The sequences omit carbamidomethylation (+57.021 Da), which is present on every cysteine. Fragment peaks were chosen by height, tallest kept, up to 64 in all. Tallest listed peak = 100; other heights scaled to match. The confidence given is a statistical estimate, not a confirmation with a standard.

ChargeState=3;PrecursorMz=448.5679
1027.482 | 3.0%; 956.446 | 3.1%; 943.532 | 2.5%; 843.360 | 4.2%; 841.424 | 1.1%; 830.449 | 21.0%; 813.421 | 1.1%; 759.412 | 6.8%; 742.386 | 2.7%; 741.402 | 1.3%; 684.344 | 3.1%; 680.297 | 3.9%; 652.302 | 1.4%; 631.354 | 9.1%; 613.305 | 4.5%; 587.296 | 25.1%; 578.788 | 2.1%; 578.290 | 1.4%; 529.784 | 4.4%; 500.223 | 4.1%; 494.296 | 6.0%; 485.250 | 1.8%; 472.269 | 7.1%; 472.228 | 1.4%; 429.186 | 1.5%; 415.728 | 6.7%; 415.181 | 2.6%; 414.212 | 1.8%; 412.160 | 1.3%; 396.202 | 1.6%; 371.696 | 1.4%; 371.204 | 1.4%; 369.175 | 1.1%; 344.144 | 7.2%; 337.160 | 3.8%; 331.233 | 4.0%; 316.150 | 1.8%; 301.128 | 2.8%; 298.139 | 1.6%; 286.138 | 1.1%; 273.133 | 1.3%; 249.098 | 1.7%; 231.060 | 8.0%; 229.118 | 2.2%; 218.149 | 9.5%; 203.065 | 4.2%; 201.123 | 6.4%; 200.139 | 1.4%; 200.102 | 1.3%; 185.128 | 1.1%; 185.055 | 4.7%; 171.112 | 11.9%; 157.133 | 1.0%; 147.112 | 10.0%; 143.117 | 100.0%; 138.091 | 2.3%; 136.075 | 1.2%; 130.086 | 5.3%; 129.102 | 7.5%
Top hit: GIDDIAQHYLAK
Estimated probability: 0.99
Modified residues: none; Chemical formula: C60H94N16O19; Measured neutral mass: 1342.682 Da; Residues the ladder does not order: G1-I2
Peak assignments: 143.12 = a2+, 587.30 = y10++, 830.45 = y7+, 171.11 = b2+, 147.11 = y1+, 218.15 = y2+, 631.35 = y5+, 231.06 = internal-DD, 129.10 = y1-H2O+, 344.14 = internal-IDD, 472.27 = y8++, 759.41 = y6+, 415.73 = y7++, 201.12 = y2-NH3+, 494.30 = y4+, 130.09 = y1-NH3+, 529.78 = y9++, 203.07 = internal-DD-CO, 500.22 = internal-AQHY, 331.23 = y3+, 337.16 = internal-AQH, 301.13 = internal-HY, 742.39 = y6-NH3+, 415.18 = internal-DDIA, 943.53 = y8+, 229.12 = internal-ID, 578.79 = y10-NH3++, 485.25 = internal-HYLA, 414.21 = internal-HYL, 429.19 = internal-QHY, 200.14 = y2-H2O+, 371.70 = y6-NH3++, 578.29 = y10-H2O++, 200.10 = internal-AQ, 273.13 = internal-HY-CO, 136.08 = imm Y, 813.42 = y7-NH3+, 286.14 = b3+, 185.13 = internal-IA, 157.13 = internal-IA-CO

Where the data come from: The analysed material came from Nitrososphaera viennensis EN76. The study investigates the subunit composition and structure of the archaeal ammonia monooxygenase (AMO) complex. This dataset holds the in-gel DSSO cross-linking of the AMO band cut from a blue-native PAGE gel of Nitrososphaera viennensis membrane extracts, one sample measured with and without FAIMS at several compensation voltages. Proteins were digested with trypsin. Data were collected with HCD fragmentation on Q Exactive HF.